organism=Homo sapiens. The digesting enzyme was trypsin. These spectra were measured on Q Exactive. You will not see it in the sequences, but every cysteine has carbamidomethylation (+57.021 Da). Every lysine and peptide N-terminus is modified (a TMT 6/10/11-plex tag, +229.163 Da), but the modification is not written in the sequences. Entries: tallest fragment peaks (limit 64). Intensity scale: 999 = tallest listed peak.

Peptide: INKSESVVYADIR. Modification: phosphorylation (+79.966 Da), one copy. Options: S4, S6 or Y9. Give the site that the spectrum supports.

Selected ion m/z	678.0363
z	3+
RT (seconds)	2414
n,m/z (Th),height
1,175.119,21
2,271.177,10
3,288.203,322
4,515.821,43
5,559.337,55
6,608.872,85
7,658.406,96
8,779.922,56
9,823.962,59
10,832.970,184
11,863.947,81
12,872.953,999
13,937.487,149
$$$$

The position is Y9, as in INKSESVVY[Phospho]ADIR. The ion evidence from b6++ at 559.337, b7++ at 608.872 and b8++ at 658.406 matches a modified Y9 and not a modification on S6. Ion evidence (b6++ at 559.337, b7++ at 608.872 and b8++ at 658.406) fits Y9, not S4.

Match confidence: 99%
Peaks accounted for: 175.119: y1, 271.177: y2-NH3, 288.203: y2, 515.821: b5++, 559.337: b6++, 608.872: b7++, 658.406: b8++, 779.922: b9++, 863.947: b11-H2O++, 872.953: b11++